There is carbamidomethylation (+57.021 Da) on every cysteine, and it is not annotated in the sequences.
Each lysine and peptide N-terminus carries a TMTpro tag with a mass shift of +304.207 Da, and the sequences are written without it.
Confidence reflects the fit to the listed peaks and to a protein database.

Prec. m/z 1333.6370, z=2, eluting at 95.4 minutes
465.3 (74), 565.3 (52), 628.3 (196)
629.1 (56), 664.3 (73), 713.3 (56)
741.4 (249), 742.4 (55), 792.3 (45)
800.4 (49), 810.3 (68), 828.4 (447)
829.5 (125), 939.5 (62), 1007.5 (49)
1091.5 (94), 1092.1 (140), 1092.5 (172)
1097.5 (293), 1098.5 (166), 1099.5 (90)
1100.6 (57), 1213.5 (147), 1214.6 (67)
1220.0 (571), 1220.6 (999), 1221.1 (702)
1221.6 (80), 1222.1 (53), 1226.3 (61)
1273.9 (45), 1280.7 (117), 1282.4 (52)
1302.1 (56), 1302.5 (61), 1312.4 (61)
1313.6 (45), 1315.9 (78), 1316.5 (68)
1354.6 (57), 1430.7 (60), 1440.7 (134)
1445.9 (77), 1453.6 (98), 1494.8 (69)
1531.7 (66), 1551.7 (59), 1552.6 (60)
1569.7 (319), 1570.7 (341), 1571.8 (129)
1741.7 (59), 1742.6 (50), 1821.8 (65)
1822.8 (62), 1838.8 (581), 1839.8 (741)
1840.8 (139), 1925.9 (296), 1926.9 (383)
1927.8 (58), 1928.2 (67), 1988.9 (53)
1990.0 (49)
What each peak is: {"y_4": 565.3, "y_6 +NI": 792.3, "y_7 +F": 939.5, "y_8 +C": 1099.5, "y_9 +N": 1213.5, "y_11 +QV": 1440.7, "y_12 +E": 1569.7, "y_14 +GD": 1741.7, "y_15 +P": 1838.8, "y_16 +S": 1925.9, "b_1 +C": 465.3, "b_2 +Y": 628.3, "b_3 +L": 741.4, "b_4 +S": 828.4, "b_7 +PGD": 1097.5, "b_9 +EQ": 1354.6, "b_10 +V": 1453.6, "b_14": 1988.9, "y_12-H2O": 1551.7, "y_15-NH3": 1821.8, "y_18-H2O++": 1092.5, "b_4-H2O": 810.3, "a_3": 713.3, "a_4": 800.4, "b_2 isotope": 629.1, "b_3 isotope": 742.4, "b_4 isotope": 829.5, "b_7 isotope": 1098.5, "y_8 isotope": 1100.6, "y_9 isotope": 1214.6, "y_12 isotope": 1570.7, "y_14 isotope": 1742.6, "y_15-NH3 isotope": 1822.8, "y_15 isotope": 1839.8, "y_16 isotope": 1926.9, "b_14 isotope": 1990.0}
What it could be:
- CYLSPGDEQVNCFNINYLR, probability 0.99
Elemental formula: C110[13C]7H177N29[15N]2O36S2; Intensity explained: 59%; Bond coverage: 14 of 18; Protein: Extracellular matrix protein 1 (ECM1, A0A5K1UPK1); Protein's organism: Macaca mulatta; Cleavage: one end was not made by the enzyme

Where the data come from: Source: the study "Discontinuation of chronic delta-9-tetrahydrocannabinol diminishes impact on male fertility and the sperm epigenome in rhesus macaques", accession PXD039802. Sample from Macaca mulatta. Sample details: run type: fraction series; material: seminal fluid; mixed conditions: pre-THC, moderate THC, heavy THC and post-discontinuation samples plus pooled reference. Digestion was done with trypsin. The measurements were made on Orbitrap Fusion. Fragment m/z values are accurate only to about 0.5.